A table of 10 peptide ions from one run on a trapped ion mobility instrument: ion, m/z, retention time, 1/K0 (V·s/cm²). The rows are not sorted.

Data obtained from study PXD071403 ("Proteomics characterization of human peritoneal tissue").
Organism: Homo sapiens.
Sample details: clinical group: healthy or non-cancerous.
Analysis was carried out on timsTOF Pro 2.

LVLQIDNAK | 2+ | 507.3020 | 16.9 min | 0.821
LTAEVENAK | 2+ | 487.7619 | 7.2 min | 0.782
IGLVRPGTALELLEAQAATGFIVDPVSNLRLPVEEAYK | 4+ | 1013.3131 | 41.5 min | 0.976
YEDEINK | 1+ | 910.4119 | 6.9 min | 1.248
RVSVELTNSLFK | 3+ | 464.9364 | 22.9 min | 0.777
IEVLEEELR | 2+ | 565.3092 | 22.7 min | 0.875
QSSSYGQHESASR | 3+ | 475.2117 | 4.2 min | 0.746
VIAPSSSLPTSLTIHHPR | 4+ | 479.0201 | 17.5 min | 0.768
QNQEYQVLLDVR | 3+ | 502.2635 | 26.4 min | 0.756
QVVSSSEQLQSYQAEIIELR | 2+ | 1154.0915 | 31.0 min | 1.161